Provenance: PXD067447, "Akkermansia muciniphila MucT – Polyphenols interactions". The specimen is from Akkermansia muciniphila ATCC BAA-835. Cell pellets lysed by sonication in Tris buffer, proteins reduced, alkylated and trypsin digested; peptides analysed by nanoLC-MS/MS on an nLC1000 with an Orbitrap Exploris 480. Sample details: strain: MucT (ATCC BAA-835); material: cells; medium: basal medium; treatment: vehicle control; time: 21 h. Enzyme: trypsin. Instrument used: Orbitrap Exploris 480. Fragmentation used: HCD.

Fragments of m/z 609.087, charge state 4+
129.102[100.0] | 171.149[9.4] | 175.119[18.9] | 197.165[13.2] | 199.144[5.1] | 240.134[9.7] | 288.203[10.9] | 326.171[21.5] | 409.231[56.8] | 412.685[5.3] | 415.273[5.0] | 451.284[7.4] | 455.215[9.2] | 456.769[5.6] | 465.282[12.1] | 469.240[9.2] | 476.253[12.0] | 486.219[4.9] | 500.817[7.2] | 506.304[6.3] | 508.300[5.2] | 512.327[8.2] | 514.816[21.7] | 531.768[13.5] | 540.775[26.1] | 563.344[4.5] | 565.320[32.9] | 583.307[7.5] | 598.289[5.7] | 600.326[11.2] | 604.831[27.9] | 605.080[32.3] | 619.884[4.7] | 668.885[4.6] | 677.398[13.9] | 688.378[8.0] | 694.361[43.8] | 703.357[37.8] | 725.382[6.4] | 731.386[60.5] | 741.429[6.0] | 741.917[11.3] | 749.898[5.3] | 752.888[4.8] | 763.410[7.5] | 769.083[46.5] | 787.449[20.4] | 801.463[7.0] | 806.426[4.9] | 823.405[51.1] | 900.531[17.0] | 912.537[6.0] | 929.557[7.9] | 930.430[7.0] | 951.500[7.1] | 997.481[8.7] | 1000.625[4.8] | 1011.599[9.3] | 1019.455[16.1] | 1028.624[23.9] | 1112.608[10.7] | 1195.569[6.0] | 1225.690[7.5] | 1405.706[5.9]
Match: KIASRPYIVPLDEKEEGVPHR
Estimated confidence: 0.99
Other contenders: none
Modified residues: none; Elemental formula: C109H177N31O32; Calculated monoisotopic mass: 2432.3176 Da; Intensity explained: 67%; Cleavages seen: 14 of 20; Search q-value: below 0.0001; From protein: NUDIX hydrolase (Amuc_0278, B2UMR4); Neutral mass: 2432.319 Da
Matched peaks:
y1+: 175.119
internal-PLD: 326.171
y3+: 409.231
internal-PLDE: 455.215
b8-NH3++: 456.769
b8++: 465.282
y12+++: 469.240
y8++: 476.253
b9-NH3++: 506.304
y4+: 508.300
b9++: 514.816
y9-H2O++: 531.768
y9++: 540.775
b10++: 563.344
y5+: 565.320
internal-PLDEK: 583.307
y10++: 598.289
p-NH3++++: 604.831
p-NH3++++ 13C: 605.080
b11++: 619.884
b12-NH3++: 668.885
b12++: 677.398
y6+: 694.361
y12++: 703.357
y19+++: 731.386
b13++: 741.917
y13++: 752.888
y20+++: 769.083
y7+: 823.405
b8-NH3+: 912.537
b8+: 929.557
y8+: 951.500
a9+: 1000.625
b9-NH3+: 1011.599
b9+: 1028.624
y10+: 1195.569
y12+: 1405.706